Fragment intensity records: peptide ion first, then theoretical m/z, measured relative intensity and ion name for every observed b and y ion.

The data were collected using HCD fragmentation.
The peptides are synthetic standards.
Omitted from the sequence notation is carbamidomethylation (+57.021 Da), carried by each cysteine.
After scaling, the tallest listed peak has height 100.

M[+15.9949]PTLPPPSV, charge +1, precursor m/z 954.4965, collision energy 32
205.12|1.0 [y2]
245.10|12.0 [b2]
302.17|11.0 [y3]
346.14|4.0 [b3]
399.22|39.0 [y4]
459.23|4.0 [b4]
496.28|100.0 [y5]
556.28|2.0 [b5]
609.36|1.0 [y6]

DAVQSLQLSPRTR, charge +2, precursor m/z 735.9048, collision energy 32
175.12|9.1 [y1]
187.07|9.1 [b2]
286.14|13.6 [b3]
501.23|4.5 [b5]
529.32|13.6 [y4]
593.34|13.6 [y10^2]
616.35|9.1 [y5]
642.87|9.1 [y11^2]
678.39|100.0 [y12^2]
729.44|9.1 [y6]
857.50|9.1 [y7]
1057.61|9.1 [y9]

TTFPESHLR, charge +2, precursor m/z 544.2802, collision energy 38
175.12|12.0 [y1]
203.10|14.0 [b2]
288.20|4.0 [y2]
369.70|34.0 [y6^2]
425.26|5.0 [y3]
443.23|3.0 [y7^2]
512.29|36.0 [y4]
641.34|28.0 [y5]
738.39|100.0 [y6]
885.46|21.0 [y7]
986.51|1.0 [y8]

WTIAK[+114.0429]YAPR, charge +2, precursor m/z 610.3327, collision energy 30
175.12|14.0 [y1]
272.17|34.0 [y2]
288.13|32.0 [b2]
343.21|17.0 [y3]
374.71|5.0 [y5^2]
401.22|3.0 [b3]
410.23|8.0 [y6^2]
466.77|16.0 [y7^2]
506.27|47.0 [y4]
517.29|9.0 [y8^2]
714.39|5.0 [b5]
748.41|38.0 [y5]
819.45|100.0 [y6]
932.53|98.0 [y7]
948.49|5.0 [b7]
1033.58|42.0 [y8]

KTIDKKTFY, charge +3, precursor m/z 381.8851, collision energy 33
182.08|100.0 [y1]
230.15|8.7 [b2]
329.15|13.0 [y2]
343.23|2.2 [b3]
343.70|3.3 [y5^2]
401.21|3.3 [y6^2]
457.75|7.6 [y7^2]
458.26|12.0 [b4]
481.79|3.3 [b8^2]
508.28|9.8 [y8^2]
558.29|19.6 [y4]
586.36|16.3 [b5]
686.39|10.9 [y5]
801.41|22.8 [y6]

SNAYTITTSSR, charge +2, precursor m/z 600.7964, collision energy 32
175.12|4.0 [y1]
202.08|87.0 [b2]
262.15|3.0 [y2]
273.12|66.0 [b3]
349.18|6.0 [y3]
436.18|4.0 [b4]
450.23|14.0 [y4]
537.23|3.0 [b5]
551.28|60.0 [y5]
664.36|46.0 [y6]
765.41|100.0 [y7]
928.47|55.0 [y8]
999.51|31.0 [y9]

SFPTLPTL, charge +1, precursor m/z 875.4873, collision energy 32
233.15|13.0 [y2]
235.11|10.0 [b2]
330.20|100.0 [y3]
332.16|4.0 [b3]
433.21|11.0 [b4]
443.29|14.0 [y4]
546.29|9.0 [b5]
641.39|21.0 [y6]
744.39|2.0 [b7]

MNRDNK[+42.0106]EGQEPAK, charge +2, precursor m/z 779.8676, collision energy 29
147.11|21.0 [y1]
218.15|3.0 [y2]
315.20|100.0 [y3]
444.25|5.0 [y4]
517.22|9.0 [b4]
558.25|4.0 [b9^2]
622.77|5.0 [b10^2]
629.33|16.0 [y6]
631.26|4.0 [b5]
671.30|5.0 [b11^2]
758.37|4.0 [y7]
801.37|5.0 [b6]
930.41|21.0 [b7]
987.43|4.0 [b8]
1042.52|8.0 [y9]
1115.49|24.0 [b9]
1244.53|92.0 [b10]
1412.62|11.0 [b12]

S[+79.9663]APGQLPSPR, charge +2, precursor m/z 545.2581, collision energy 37
175.12|18.0 [y1]
272.17|8.0 [y2]
359.20|6.0 [y3]
426.24|36.0 [y8^2]
456.26|100.0 [y4]
569.34|33.0 [y5]
697.40|23.0 [y6]
754.42|96.0 [y7]
851.47|38.0 [y8]

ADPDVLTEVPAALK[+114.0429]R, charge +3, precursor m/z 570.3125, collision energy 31
175.12|4.0 [y1]
187.07|11.0 [b2]
265.67|1.0 [y3^2]
385.24|100.0 [y6^2]
399.15|2.0 [b4]
417.26|9.0 [y2]
434.77|3.0 [y7^2]
498.22|5.0 [b5]
530.34|13.0 [y3]
601.38|27.0 [y4]
611.30|5.0 [b6]
672.42|23.0 [y5]
712.35|2.0 [b7]
761.93|4.0 [y13^2]
769.47|96.0 [y6]
841.39|8.0 [b8]
868.54|5.0 [y7]
940.46|4.0 [b9]
997.58|4.0 [y8]
1098.63|6.0 [y9]